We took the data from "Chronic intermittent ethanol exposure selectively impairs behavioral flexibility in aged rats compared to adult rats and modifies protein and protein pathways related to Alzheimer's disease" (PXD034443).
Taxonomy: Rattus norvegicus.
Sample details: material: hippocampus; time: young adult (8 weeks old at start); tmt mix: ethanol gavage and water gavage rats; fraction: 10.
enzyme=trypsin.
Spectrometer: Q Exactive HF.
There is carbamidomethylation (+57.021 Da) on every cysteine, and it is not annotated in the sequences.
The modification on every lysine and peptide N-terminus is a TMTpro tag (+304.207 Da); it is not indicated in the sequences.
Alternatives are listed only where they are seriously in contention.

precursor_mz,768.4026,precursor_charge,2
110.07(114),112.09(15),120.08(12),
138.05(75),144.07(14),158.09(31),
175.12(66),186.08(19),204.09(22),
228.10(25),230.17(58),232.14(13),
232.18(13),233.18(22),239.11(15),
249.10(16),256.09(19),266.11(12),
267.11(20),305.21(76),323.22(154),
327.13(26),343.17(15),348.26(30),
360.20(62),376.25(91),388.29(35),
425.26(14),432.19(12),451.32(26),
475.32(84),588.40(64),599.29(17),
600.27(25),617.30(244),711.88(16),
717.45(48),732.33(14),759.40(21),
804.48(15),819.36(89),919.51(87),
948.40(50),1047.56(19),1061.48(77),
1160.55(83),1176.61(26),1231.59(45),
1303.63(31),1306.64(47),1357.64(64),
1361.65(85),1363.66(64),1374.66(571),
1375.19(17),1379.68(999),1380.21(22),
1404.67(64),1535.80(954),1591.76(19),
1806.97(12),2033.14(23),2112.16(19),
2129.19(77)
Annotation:
imm(R-NH3) 112.09
y1-NH3 158.09
y1 175.12
y2 232.14
whole tag 305.21
y3-NH3 343.17
a1 348.26
y3 360.20
b1 376.25
b2 475.32
b3 588.40
y5-H2O 599.29
y5-NH3 600.27
y5 617.30
b4 717.45
y6 732.33
precursor-H2O^2 759.40
b5 804.48
y7 819.36
b6 919.51
y8 948.40
b7 1047.56
y9 1061.48
y10 1160.55
b8 1176.61
precursor 1535.80
Call: AVIESDQEQGR
Confidence: near certain, 99%
Molecular formula: C57[13C]7H107N17[15N]2O24
Theoretical neutral mass: 1534.7912 Da
Matched intensity: 44%
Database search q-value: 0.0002
Source protein: Secernin-1 (Scrn1, Q6AY84)
Species: Rattus norvegicus
Neutral mass: 1534.791 Da
Order taken from the database: none